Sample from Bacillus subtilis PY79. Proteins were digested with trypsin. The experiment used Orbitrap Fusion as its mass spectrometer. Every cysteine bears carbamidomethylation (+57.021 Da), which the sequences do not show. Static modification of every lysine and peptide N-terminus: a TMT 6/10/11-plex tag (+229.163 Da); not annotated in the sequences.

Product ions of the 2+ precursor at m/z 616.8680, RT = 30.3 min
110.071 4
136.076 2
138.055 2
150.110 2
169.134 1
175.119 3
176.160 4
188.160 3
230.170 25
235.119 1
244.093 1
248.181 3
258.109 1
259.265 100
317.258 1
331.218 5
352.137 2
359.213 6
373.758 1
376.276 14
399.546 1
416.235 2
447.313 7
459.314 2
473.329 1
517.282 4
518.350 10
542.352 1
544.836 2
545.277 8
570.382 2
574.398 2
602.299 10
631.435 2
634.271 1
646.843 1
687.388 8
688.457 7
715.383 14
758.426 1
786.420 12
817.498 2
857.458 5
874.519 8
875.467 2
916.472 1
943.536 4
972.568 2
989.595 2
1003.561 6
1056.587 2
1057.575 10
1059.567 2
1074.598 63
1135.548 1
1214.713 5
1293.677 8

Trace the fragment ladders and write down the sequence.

The precursor sits at m/z 616.8680 with charge 2+, so the neutral mass is 1231.721 Da.

The y-ion series, read from the C-terminus, with a start of 19.018 (water plus a proton):
y1 376.276: +357.258 = K(+229.16)
y2 447.313: +71.037 = A
y3 518.350: +71.037 = A
y4 631.435: +113.085 = L/I
y5 688.457: +57.022 = G
y6 817.498: +129.041 = E
y7 874.519: +57.021 = G
Last y ion to MH+: 358.21 = E with the terminal +229.16

b series (read from the N-terminus; start 1.007, a proton):
b1 359.213: +358.206 = E with the terminal +229.16
b2 416.235: +57.022 = G
b3 545.277: +129.042 = E
b4 602.299: +57.022 = G
b5 715.383: +113.084 = L/I
b6 786.420: +71.037 = A
b7 857.458: +71.038 = A
What is left from the last b ion to MH+ less water: 357.26 = K(+229.16)

The matched sequence, EGEGIAAK, has a theoretical mass of 1231.718 Da. The mass differences alone cannot distinguish L from I.

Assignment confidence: 0.99
Annotation:
376.276 y1
447.313 y2
518.350 y3
631.435 y4
688.457 y5
817.498 y6
874.519 y7
359.213 b1
416.235 b2
545.277 b3
602.299 b4
715.383 b5
786.420 b6
857.458 b7
331.218 a1
517.282 a3
687.388 a5
758.426 a6
244.093 internal GEG
230.170 cleaved tag